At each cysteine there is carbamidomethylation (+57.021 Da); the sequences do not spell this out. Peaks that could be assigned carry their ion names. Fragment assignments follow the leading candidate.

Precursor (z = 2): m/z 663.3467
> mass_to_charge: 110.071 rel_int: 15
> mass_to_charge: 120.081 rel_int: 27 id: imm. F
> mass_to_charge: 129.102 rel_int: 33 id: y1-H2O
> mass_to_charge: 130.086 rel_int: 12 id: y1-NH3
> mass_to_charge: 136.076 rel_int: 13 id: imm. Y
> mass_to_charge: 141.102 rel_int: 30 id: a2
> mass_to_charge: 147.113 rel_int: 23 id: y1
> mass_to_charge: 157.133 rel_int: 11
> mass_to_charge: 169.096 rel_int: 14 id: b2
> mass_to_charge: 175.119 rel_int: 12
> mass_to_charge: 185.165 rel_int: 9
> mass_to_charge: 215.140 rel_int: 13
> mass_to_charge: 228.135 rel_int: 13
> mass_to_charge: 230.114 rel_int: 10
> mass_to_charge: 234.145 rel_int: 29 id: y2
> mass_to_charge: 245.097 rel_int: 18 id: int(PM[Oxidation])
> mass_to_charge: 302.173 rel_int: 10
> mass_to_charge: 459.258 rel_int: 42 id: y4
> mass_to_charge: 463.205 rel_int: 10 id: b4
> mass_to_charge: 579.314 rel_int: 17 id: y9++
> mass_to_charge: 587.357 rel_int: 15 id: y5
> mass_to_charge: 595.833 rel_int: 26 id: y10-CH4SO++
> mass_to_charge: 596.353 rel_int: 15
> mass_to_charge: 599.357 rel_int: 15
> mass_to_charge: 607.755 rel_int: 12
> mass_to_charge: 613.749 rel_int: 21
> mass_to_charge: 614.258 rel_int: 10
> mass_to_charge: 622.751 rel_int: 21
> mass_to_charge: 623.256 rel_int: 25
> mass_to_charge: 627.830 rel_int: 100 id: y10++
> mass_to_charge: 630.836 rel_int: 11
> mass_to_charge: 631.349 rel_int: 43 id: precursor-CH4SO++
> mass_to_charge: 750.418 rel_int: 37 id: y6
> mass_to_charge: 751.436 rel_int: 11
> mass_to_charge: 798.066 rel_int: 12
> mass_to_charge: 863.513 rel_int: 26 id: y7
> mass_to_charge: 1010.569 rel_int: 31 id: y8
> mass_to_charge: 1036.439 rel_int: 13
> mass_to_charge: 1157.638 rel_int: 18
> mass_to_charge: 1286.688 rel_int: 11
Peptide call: APM[Oxidation]FIYKPQSK
Confidence in the match: very high, 99%
Modifications: oxidation on M3
Elemental formula: C62H96N14O16S
Error: -4.6 ppm
Explained intensity: 65%
Bonds covered: 9 of 10
Protein: Myotilin (MYOT, Q9UBF9)
Position in protein: 348-358
Precursor neutral mass: 1324.679 Da
Order not shown by the fragments: P8-Q9

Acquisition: Organism(s): Homo sapiens. Digestion of the proteins employed trypsin. Spectra were acquired by HCD fragmentation.